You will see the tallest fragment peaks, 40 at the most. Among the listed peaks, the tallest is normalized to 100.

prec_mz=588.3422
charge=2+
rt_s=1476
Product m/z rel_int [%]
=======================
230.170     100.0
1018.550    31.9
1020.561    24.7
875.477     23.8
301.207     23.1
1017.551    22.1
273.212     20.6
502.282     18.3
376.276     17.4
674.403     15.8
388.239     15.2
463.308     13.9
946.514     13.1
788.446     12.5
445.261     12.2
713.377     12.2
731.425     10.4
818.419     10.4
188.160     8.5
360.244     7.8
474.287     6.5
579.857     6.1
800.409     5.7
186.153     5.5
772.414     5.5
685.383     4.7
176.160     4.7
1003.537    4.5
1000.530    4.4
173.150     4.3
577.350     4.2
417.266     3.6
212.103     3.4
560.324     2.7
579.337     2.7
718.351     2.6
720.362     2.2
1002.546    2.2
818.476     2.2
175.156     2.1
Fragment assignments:
- y1 +K(+229.16), 376.276
- y2 +S, 463.308
- y3 +N, 577.350
- y4 +P, 674.403
- y5 +G, 731.425
- y6 +G, 788.446
- y7 +S, 875.477
- b1 +(+229.16)-A, 301.207
- b2 +S, 388.239
- b3 +G, 445.261
- b4 +G, 502.282
- b6 +PN, 713.377
- b7 +S, 800.409
- y3-NH3, 560.324
- a1, 273.212
- a2, 360.244
- a3, 417.266
- a4, 474.287
- a6, 685.383
- a7, 772.414
- precursor-H2O 2+, 579.337
- internal-PN, 212.103
- cleaved tag, 230.170
Putative peptide: (+229.16)-ASGGPNSK(+229.16)
Confidence: 99%
Elemental formula: C44[13C]8H88N12[15N]2O16
Monoisotopic mass: 1174.6712 Da
Mass error: -1.1 ppm
Matched intensity: 69%
Backbone bonds with an ion: 7 of 7
Protein match: Adenylate cyclase type 9 (Adcy9, P51830)
Residues: 664-671
Precursor neutral mass: 1174.670 Da
Order taken from the database: none

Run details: The sample was obtained from Mus musculus. The digestion used trypsin. Fragment spectra were generated by HCD and measured on Orbitrap Eclipse.